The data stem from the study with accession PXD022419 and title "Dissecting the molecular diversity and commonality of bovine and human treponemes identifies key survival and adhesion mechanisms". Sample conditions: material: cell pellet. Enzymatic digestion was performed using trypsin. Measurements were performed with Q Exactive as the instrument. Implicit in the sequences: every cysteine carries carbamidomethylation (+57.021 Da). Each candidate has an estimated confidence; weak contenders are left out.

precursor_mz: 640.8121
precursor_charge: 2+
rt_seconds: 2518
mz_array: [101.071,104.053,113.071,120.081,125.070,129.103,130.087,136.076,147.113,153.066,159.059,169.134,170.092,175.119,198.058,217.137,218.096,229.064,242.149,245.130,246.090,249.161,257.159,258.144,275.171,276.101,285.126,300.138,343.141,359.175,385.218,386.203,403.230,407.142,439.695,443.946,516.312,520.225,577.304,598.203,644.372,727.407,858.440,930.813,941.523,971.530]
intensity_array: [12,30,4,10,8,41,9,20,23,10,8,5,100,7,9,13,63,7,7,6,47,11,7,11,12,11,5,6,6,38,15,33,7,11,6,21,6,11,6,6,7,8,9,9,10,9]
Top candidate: NMLMM[Oxidation]QIQQK (prob. 0.65); alternatively NMLM[Oxidation]MQIQQK (prob. 0.35)
Too few site-determining ions to place the modification firmly.
Source protein: Basic membrane protein (tpn39b, A0A0B7GTT8); Position in protein: 318-327; Measured neutral mass: 1279.610 Da
Peaks accounted for for the leading candidate:
y1	147.113
y2	275.171
y3	403.230
y4	516.312
y5	644.372
b2	246.090
b3	359.175
y1-H2O	129.103
y1-NH3	130.087
y2-H2O	257.159
y2-NH3	258.144
y3-H2O	385.218
y3-NH3	386.203
y6-CH4SO	727.407
y8-CH4SO	971.530
b2-NH3	229.064
a2	218.096
internal ML-CO	217.137
internal QI	242.149
internal ML	245.130
internal M[Oxidation]Q	276.101
internal MM[Oxidation]Q	407.142
internal LMM[Oxidation]Q	520.225
Imm-Q	101.071
Imm-M	104.053